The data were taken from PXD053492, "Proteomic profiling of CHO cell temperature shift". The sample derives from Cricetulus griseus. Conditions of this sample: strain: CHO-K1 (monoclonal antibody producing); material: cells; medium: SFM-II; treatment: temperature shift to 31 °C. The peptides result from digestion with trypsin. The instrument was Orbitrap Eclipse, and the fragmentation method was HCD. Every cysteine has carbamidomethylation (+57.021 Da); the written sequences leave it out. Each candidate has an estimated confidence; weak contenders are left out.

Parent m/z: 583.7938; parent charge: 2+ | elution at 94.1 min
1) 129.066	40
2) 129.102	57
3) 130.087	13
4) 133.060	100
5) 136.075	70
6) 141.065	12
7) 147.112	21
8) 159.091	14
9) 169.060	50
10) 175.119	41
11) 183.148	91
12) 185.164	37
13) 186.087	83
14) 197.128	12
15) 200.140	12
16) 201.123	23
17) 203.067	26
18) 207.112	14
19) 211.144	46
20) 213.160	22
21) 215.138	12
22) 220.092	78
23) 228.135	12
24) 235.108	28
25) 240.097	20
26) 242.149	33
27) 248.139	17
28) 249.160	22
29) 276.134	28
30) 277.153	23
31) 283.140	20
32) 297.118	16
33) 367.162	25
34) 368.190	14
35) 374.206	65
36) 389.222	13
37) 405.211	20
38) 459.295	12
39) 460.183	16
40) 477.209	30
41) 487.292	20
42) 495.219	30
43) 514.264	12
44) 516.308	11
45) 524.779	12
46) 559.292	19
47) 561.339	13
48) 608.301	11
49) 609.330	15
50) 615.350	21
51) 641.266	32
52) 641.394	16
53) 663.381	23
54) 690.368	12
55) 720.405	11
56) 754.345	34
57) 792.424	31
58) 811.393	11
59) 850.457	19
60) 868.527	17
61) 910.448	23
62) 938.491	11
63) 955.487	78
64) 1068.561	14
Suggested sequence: GQPIYIQFSN
Confidence: leaning
Runners-up: GQPIYLQFSN (doubtful)
Precursor neutral mass: 1165.573 Da
Peak identities for the leading candidate: 133.060 y1, 136.075 imm Y, 169.060 b2-NH3, 186.087 b2, 203.067 y2-NH3, 220.092 y2, 283.140 b3, 367.162 y3, 374.206 internal-PIY, 405.211 internal-YIQ, 477.209 y4-H2O, 487.292 internal-PIYI, 495.219 y4, 559.292 b5, 608.301 y5, 615.350 internal-PIYIQ, 754.345 y6-NH3